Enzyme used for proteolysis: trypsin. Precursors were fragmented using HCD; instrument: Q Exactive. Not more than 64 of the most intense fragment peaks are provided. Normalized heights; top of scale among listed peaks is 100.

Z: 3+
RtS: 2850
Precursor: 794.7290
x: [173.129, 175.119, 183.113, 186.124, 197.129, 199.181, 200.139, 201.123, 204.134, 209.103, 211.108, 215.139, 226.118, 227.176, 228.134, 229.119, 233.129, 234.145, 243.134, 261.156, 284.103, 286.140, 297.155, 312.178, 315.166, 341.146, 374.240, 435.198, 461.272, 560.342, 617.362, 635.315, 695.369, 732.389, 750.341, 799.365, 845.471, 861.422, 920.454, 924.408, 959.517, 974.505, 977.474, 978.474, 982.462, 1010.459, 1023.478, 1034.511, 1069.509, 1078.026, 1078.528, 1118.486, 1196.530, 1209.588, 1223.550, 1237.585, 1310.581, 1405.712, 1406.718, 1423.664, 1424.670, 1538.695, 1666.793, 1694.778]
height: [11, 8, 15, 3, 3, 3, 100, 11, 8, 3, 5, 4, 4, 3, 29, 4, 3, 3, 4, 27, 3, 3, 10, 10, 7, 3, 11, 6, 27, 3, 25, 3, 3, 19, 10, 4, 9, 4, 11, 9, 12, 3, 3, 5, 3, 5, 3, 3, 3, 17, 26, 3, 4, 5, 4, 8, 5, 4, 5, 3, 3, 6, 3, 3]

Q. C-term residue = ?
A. Lysine (K).

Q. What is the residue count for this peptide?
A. It contains 21 residues.

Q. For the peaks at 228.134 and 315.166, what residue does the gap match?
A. gap=87.032; residue=serine (S); residue mass=87.032

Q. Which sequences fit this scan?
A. {"NISLDYRDPYWNLDGVSLGGK": "99%"}

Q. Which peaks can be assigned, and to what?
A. 200.139 [a2], 228.134 [b2], 261.156 [y3], 461.272 [y5], 1078.528 [y19^2 13C], 617.362 [y7], 732.389 [y8], 1078.026 [y19^2], 183.113 [IS-H2O internal], 959.517 [y10], 920.454 [y16^2], 201.123 [IS internal], 374.240 [y4], 173.129 [IS-CO internal], 297.155 [b3-H2O], 845.471 [y9], 1237.585 [b10], 204.134 [y2], 315.166 [b3], 435.198 [DYR internal], 211.108 [b2-NH3], 1406.718 [y13 13C], 1209.588 [a10], 1405.712 [y13], 229.119 [LD internal], 1069.509 [y19-NH3^2], 1424.670 [b11 13C], 560.342 [y6], 1423.664 [b11], 286.140 [LDG internal], 977.474 [b8], 1034.511 [y18^2], 186.124 [y2-H2O]

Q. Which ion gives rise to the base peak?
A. m/z 200.139 is due to a2, that is, the first 2 residues (NI), charge 1+, minus CO.

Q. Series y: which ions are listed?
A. y2, y3, y4, y5, y6, y7, y8, y9, y10, y13, y16, y18 and y19.

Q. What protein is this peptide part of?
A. Outer membrane protein assembly factor BamA (yaeT, B6EK49), residues 468 to 488.